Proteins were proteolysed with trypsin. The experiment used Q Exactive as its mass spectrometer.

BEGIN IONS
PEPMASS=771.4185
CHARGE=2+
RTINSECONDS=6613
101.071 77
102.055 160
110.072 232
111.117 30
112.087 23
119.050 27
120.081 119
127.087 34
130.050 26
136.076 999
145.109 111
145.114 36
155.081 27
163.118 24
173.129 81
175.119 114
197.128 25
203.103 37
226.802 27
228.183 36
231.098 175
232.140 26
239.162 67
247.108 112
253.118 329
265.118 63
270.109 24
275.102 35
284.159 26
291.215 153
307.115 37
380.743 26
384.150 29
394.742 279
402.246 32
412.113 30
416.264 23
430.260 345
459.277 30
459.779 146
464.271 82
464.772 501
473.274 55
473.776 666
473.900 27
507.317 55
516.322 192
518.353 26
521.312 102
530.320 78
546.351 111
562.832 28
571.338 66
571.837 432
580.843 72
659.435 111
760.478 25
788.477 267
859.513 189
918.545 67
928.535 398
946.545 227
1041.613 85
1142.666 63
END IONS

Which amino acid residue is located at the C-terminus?
A, that is, alanine.

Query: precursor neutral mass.
Computed: 1540.822 Da. Method: (m/z − 1.00728) × 2.

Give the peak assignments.
ion	m/z
y2	253.12
b2	546.35
b3	659.44
b4	788.48
b5	859.51
b5(2+)	430.26
b6	946.55
b6(2+)	473.78
b7(2+)	530.32
b8(2+)	580.84
b6-18	928.54
b6-18(2+)	464.77
b7-18	1041.61
b7-18(2+)	521.31
b8-18	1142.67
b8-18(2+)	571.84
a2	518.35
a4	760.48
a6	918.55
internal-TE-28	203.10
internal-TE	231.10
Imm-E	102.06
Imm-Y	136.08
whole tag	145.11

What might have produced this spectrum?
(+144.10)-EK(+144.10)LEASITEYA
Confidence in the match: very high, 99%

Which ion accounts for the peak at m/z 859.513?
The identity of the m/z 859.513 peak is b5: the first 5 residues (EKLEA), charge 1+.